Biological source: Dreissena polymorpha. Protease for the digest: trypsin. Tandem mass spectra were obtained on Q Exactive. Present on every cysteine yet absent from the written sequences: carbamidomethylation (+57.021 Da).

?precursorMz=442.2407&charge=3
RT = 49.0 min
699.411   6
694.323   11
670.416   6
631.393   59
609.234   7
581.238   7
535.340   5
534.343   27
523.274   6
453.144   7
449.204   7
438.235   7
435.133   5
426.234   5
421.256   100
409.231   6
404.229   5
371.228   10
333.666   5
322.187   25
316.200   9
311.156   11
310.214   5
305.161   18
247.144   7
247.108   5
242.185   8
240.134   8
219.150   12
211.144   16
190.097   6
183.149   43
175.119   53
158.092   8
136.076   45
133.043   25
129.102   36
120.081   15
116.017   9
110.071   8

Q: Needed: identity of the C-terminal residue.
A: Arginine, R.

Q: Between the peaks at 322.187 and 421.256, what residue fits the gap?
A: The residue mass of valine (V) is 99.068, which matches the gap of 99.069.

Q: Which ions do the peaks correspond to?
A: {"175.12": "y1", "322.19": "y2", "421.26": "y3", "534.34": "y4", "631.39": "y5", "316.20": "y5++", "242.19": "b2", "371.23": "b3", "694.32": "b5", "158.09": "y1-NH3", "305.16": "y2-NH3", "404.23": "y3-NH3", "183.15": "internal PI-CO", "211.14": "internal PI", "219.15": "internal VF-CO", "247.14": "internal VF", "310.21": "internal PIV", "435.13": "internal EYC-H2O", "453.14": "internal EYC", "581.24": "internal KEYC", "120.08": "immonium F", "133.04": "immonium C(cam)", "136.08": "immonium Y"}

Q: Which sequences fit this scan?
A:
1) IKEYCPIVFR, 0.98

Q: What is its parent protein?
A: 1-phosphatidylinositol-5-phosphate 4-kinase (DPMN_063419, A0A9D4CAY5), residues 89 to 98 (not unique: other genes encoding it, 1).

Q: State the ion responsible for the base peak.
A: Identity of m/z 421.256: y3 - the last 3 residues (VFR), charge 1+.